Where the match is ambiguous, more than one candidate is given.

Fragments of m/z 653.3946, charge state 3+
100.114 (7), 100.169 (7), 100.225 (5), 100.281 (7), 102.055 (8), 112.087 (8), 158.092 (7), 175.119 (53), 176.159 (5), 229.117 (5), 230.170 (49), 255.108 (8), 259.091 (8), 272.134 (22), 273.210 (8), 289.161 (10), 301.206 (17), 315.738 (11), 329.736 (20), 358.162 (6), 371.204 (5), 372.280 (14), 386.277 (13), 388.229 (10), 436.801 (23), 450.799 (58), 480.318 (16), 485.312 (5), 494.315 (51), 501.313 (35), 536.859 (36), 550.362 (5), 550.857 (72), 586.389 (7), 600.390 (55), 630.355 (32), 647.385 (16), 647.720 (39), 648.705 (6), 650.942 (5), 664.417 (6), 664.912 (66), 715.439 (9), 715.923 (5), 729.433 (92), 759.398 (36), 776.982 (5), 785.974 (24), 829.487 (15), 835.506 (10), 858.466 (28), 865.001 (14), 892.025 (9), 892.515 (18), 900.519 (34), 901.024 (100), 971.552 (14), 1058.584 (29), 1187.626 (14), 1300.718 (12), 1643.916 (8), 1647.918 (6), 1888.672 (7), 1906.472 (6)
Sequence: [TMT6plex]-AK[TMT6plex]LESLVEELVNR (confidence 90%)
Mods: a TMT 6/10/11-plex tag on the N-terminus and a TMT 6/10/11-plex tag on K2
Molecular formula: C81[13C]8H154N20[15N]2O26
Theoretical neutral mass: 1957.1614 Da
Explained intensity: 71%
Backbone bonds with an ion: 12 of 12
Neutral mass: 1957.162 Da
Ion assignments: 175.119 [y1+], 289.161 [y2+], 388.229 [y3+], 501.313 [y4+], 630.355 [y5+], 759.398 [y6+], 858.466 [y7+], 971.552 [y8+], 1058.584 [y9+], 1187.626 [y10+], 1300.718 [y11+], 829.487 [y12++], 301.206 [b1+], 329.736 [b2++], 386.277 [b3++], 450.799 [b4++], 494.315 [b5++], 550.857 [b6++], 600.390 [b7++], 664.912 [b8++], 729.433 [b9++], 785.974 [b10++], 835.506 [b11++], 158.092 [y1-NH3+], 272.134 [y2-NH3+], 371.204 [y3-NH3+], 485.312 [b5-H2O++], 273.210 [a1+], 647.385 [precursor-H2O+++], 647.720 [precursor-NH3+++], 229.117 [internal VE], 259.091 [internal EE], 358.162 [internal VEE], 102.055 [E immonium], 112.087 [R-NH3 immonium], 230.170 [intact tag]

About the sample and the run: Cleavage enzyme: trypsin. The fragmentation method was HCD.